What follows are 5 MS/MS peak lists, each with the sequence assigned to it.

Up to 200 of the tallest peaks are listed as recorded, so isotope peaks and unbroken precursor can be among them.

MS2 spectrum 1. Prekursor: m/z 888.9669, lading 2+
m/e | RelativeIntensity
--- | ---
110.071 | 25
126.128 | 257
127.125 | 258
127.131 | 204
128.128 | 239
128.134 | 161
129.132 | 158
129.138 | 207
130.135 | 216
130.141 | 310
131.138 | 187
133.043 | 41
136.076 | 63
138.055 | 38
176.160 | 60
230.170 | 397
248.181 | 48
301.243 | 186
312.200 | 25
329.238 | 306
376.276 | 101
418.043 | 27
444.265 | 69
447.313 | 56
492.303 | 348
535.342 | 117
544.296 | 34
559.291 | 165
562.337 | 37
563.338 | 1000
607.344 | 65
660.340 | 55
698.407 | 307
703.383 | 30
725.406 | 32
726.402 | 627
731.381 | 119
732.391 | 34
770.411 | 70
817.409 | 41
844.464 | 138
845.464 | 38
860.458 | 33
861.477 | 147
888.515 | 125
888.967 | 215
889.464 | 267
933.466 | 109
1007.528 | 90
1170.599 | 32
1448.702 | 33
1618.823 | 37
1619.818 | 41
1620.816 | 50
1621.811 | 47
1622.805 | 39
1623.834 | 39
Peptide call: [TMT6plex]-AE[Methyl]DTALYYC[Carbamidomethyl]AK[TMT6plex] (prob. 85%)
Mass error: +1.3 ppm
Ion assignments: tag reporter (126.13); tag reporter (127.13); tag reporter (127.13); tag reporter (128.13); tag reporter (128.13); tag reporter (129.13); tag reporter (129.14); tag reporter (130.14); tag reporter (130.14); tag reporter (131.14); imm(C(cam)) (133.04); imm(Y) (136.08); cleaved tag (230.17); y1+ (376.28); b2+ (444.27); y2+ (447.31); b3+ (559.29); y3+ (607.34); b4+ (660.34); a5+ (703.38); b5+ (731.38); y4+ (770.41); b6+ (844.46); b6+ M+1 (845.46); parent++ (888.97); parent++ M+1 (889.46); y5+ (933.47); b7+ (1007.53); b8+ (1170.60)

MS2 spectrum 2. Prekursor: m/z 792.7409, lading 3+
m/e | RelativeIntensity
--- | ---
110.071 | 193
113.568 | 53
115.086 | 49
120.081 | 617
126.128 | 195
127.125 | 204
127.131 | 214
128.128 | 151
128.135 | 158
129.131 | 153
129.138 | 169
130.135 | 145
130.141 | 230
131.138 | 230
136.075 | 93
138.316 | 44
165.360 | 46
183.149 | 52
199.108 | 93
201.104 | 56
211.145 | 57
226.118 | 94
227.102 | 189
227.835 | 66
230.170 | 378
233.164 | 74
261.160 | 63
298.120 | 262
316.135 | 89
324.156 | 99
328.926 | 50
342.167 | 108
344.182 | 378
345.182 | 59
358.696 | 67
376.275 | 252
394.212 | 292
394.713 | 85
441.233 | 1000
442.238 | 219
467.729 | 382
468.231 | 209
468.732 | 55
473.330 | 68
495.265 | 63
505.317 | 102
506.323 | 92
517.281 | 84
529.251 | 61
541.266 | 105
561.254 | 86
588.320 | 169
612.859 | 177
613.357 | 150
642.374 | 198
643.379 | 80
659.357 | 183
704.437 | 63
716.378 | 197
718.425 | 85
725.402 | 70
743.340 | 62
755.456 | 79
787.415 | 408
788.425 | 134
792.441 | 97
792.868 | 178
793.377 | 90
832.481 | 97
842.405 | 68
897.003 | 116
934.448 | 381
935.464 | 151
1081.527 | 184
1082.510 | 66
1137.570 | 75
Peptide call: [TMT6plex]-GTEAAGAM[Oxidation]FLEAIPMSIPPEV (prob. 90%)
Mass error: +2.2 ppm | Termini: one end was not made by the enzyme
Ion assignments: imm(F) (120.08); tag reporter (126.13); tag reporter (127.13); tag reporter (127.13); tag reporter (128.13); tag reporter (128.14); tag reporter (129.13); tag reporter (129.14); tag reporter (130.14); tag reporter (130.14); tag reporter (131.14); internal-IP-CO (183.15); internal-PE-CO (199.11); internal-IP (211.15); internal-PE (227.10); cleaved tag (230.17); internal-FL-CO (233.16); internal-FL (261.16); internal-PMS-H2O (298.12); internal-PMS (316.14); internal-PPE (324.16); y3+ (344.18); y3+ M+1 (345.18); y4+ (441.23); y4+ M+1 (442.24); b3+ (517.28); b4+ (588.32); b5+ (659.36); b6+ (716.38); b7+ (787.42); b7+ M+1 (788.43); b8+ (934.45); b9+ (1081.53)

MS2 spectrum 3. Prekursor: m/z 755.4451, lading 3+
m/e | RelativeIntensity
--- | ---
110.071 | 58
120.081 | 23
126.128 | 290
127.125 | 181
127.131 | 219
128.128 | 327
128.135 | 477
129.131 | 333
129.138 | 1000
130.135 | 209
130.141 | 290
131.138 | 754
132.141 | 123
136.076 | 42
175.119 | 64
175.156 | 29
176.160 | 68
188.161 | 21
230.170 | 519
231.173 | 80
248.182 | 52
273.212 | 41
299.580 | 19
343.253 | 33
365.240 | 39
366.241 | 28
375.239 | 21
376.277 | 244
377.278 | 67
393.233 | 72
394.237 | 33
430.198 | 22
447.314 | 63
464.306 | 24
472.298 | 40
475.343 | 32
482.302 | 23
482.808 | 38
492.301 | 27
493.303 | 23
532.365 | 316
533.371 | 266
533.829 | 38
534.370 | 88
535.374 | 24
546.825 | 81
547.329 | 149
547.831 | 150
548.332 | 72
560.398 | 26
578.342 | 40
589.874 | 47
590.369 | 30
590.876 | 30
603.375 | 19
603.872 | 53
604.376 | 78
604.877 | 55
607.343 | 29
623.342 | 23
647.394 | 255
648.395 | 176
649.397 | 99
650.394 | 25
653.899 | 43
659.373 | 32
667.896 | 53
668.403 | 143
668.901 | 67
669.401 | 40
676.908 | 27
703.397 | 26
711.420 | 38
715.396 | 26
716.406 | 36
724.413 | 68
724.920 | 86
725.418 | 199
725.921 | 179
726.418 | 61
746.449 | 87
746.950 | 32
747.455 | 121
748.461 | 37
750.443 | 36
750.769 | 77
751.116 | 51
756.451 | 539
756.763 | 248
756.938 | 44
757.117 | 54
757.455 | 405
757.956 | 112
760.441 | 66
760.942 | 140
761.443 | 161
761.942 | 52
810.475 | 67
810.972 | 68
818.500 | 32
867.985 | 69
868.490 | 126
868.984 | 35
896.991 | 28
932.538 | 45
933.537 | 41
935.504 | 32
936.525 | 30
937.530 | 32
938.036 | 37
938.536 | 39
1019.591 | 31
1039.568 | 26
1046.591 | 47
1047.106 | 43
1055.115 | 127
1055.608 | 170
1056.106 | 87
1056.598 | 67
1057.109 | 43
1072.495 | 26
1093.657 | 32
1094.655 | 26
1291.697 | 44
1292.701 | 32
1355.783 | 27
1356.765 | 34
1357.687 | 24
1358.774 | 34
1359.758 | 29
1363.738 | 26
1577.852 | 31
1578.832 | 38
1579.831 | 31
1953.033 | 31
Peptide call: [TMT6plex]-YVNK[TMT6plex]EIQNAVN[Deamidated]GVK[TMT6plex] (prob. 99%)
Mass error: -0.4 ppm
Ion assignments: tag reporter (126.13); tag reporter (127.13); tag reporter (127.13); tag reporter (128.13); tag reporter (128.14); tag reporter (129.13); tag reporter (129.14); tag reporter (130.14); tag reporter (130.14); tag reporter (131.14); tag reporter M+1 (132.14); imm(Y) (136.08); cleaved tag (230.17); cleaved tag M+1 (231.17); a1+ (365.24); y1+ (376.28); y1+ M+1 (377.28); b1+ (393.23); b1+ M+1 (394.24); a2+ (464.31); y2+ (475.34); b4++ (482.30); b2+ (492.30); y3+ (532.37); b5++ (546.83); a3+ (578.34); b6++ (603.38); y4+ (647.39); y4+ M+1 (648.40); y4+ M+2 (649.40); y4+ M+3 (650.39); b8++ (724.41); b8++ M+1 (724.92); y5+ (746.45); b13-NH3++ (936.53)

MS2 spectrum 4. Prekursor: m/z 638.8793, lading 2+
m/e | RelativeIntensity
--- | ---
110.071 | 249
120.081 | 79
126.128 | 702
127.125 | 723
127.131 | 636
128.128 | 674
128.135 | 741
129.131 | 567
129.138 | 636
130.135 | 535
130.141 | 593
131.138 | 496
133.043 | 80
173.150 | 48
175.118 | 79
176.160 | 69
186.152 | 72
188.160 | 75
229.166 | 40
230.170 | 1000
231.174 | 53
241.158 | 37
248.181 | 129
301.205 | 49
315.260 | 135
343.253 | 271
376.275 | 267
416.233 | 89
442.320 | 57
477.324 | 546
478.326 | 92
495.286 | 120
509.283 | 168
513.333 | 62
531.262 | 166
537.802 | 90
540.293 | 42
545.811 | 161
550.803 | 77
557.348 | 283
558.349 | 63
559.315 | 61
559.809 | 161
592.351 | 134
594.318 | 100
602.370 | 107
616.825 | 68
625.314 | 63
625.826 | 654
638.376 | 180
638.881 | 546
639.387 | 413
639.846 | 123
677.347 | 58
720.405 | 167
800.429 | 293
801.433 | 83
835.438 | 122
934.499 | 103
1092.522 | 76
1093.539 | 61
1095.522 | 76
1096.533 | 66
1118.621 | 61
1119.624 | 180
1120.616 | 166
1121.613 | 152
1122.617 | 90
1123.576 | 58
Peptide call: [TMT6plex]-IVDQN[Deamidated]TK[TMT6plex] (prob. 99%)
Mass error: +0.0 ppm
Ion assignments: tag reporter (126.13); tag reporter (127.13); tag reporter (127.13); tag reporter (128.13); tag reporter (128.14); tag reporter (129.13); tag reporter (129.14); tag reporter (130.14); tag reporter (130.14); tag reporter (131.14); cleaved tag (230.17); cleaved tag M+1 (231.17); a1+ (315.26); b1+ (343.25); y1+ (376.28); b2+ (442.32); y2+ (477.32); y2+ M+1 (478.33); b3+ (557.35); b3+ M+1 (558.35); y3+ (592.35); parent++ (638.88); parent++ M+1 (639.39); y4+ (720.41); b5+ (800.43); b5+ M+1 (801.43); y5+ (835.44); y6+ (934.50)

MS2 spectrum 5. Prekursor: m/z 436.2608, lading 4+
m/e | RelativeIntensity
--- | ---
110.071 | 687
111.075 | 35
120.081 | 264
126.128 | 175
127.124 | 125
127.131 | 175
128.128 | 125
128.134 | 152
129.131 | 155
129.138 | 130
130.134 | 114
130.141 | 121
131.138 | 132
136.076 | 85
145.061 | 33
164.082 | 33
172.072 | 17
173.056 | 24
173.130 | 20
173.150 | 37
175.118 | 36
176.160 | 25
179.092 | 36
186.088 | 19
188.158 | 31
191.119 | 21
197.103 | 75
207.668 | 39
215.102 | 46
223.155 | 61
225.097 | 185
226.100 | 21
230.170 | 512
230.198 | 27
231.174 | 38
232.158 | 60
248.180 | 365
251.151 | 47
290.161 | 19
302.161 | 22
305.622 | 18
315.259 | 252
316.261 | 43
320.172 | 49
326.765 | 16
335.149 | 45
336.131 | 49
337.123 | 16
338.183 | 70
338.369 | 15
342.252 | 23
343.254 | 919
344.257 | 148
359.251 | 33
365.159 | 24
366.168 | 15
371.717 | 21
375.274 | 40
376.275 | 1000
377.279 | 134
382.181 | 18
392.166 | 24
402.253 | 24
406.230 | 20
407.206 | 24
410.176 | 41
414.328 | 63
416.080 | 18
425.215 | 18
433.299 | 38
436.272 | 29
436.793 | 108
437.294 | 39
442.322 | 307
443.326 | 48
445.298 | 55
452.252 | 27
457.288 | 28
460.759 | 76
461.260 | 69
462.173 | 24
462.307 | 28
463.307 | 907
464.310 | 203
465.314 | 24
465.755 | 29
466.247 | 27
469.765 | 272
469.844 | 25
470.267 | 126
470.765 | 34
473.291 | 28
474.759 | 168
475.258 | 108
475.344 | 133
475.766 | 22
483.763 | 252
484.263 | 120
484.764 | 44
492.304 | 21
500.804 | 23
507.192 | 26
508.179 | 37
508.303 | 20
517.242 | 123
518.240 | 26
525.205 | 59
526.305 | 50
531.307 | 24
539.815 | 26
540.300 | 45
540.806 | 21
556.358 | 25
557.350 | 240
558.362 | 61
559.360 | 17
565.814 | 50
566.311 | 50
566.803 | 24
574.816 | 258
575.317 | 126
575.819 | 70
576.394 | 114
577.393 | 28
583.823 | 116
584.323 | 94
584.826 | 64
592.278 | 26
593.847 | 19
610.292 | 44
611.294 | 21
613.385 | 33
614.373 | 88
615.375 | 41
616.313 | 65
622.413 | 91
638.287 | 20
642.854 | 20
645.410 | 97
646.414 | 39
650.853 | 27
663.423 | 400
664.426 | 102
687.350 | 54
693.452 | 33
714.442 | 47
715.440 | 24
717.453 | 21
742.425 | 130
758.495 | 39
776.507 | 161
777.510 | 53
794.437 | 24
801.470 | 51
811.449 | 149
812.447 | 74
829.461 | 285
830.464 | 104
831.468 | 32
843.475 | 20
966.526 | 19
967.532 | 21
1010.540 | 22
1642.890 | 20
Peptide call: [TMT6plex]-LVN[Deamidated]GQSHISLSK[TMT6plex] (prob. 98%)
Mass error: +0.1 ppm
Ion assignments: imm(H) (110.07); imm(H) M+1 (111.08); tag reporter (126.13); tag reporter (127.12); tag reporter (127.13); tag reporter (128.13); tag reporter (128.13); tag reporter (129.13); tag reporter (129.14); tag reporter (130.13); tag reporter (130.14); tag reporter (131.14); internal-N[Deamidated]G-CO (145.06); internal-N[Deamidated]G (173.06); internal-GQ (186.09); internal-SH-CO (197.10); internal-VN[Deamidated] (215.10); y2-H2O++ (223.16); internal-SH (225.10); internal-SH M+1 (226.10); cleaved tag (230.17); cleaved tag M+1 (231.17); y2++ (232.16); internal-HI (251.15); a1+ (315.26); a1+ M+1 (316.26); internal-SHI-H2O (320.17); internal-SHI (338.18); b1+ (343.25); b1+ M+1 (344.26); y1-NH3+ (359.25); y1+ (376.28); y1+ M+1 (377.28); internal-GQSH (410.18); a2+ (414.33); internal-SHIS (425.22); b2+ (442.32); b2+ M+1 (443.33); y2-H2O+ (445.30); y6++ (457.29); y2+ (463.31); y2+ M+1 (464.31); y2+ M+2 (465.31); b7-H2O++ (474.76); b7-H2O++ M+1 (475.26); b7++ (483.76); b7++ M+1 (484.26); b7++ M+2 (484.76); y7++ (500.80); b8++ (540.30); b8++ M+1 (540.81); b3+ (557.35); b9-H2O++ (574.82); b9-H2O++ M+1 (575.32); b9-H2O++ M+2 (575.82); y3+ (576.39); y3+ M+1 (577.39); b9++ (583.82); b9++ M+1 (584.32); b9++ M+2 (584.83); b4+ (614.37); b4+ M+1 (615.38); y4-H2O+ (645.41); y4-H2O+ M+1 (646.41); y10++ (650.85); y4+ (663.42); y4+ M+1 (664.43); b5+ (742.43); y5-H2O+ (758.50); y5+ (776.51); y5+ M+1 (777.51); a6+ (801.47); b6-H2O+ (811.45); b6-H2O+ M+1 (812.45); b6+ (829.46); b6+ M+1 (830.46); b6+ M+2 (831.47); b7+ (966.53); b7+ M+1 (967.53)

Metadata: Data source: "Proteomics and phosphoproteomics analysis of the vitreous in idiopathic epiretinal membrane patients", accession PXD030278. Species: Homo sapiens. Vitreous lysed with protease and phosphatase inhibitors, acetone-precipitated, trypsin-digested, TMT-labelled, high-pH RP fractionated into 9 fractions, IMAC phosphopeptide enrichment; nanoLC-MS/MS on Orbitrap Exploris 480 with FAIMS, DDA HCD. Experimental condition: material: vitreous humor. Digestion was done with trypsin. Measured on Orbitrap Exploris 480 (HCD).